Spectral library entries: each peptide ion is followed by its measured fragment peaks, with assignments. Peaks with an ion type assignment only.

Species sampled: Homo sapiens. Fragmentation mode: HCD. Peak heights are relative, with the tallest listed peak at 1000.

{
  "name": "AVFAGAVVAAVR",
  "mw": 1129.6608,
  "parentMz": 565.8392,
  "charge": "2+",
  "ions": {"120.081": [1000, "imm F"],"143.118": [395, "a2"],"171.113": [292, "b2"],"175.119": [176, "y1"],"191.118": [159, "int(FA-CO)"],"200.103": [46, "int(AGA)"],"219.113": [106, "int(FA)"],"228.135": [78, "int(GAV)"],"242.150": [52, "int(VAA)"],"257.161": [44, "y2-NH3"],"276.135": [117, "int(FAG)"],"299.172": [64, "int(AGAV)"],"318.182": [122, "b3"],"341.218": [36, "int(AVVA)"],"345.225": [62, "y3"],"347.172": [64, "int(FAGA)"],"416.262": [96, "y4"],"515.331": [248, "y5"],"614.399": [209, "y6"],"685.436": [124, "y7"],"742.458": [667, "y8"],"813.496": [429, "y9"],"960.564": [250, "y10"]}
}
Reliability: firm, 99%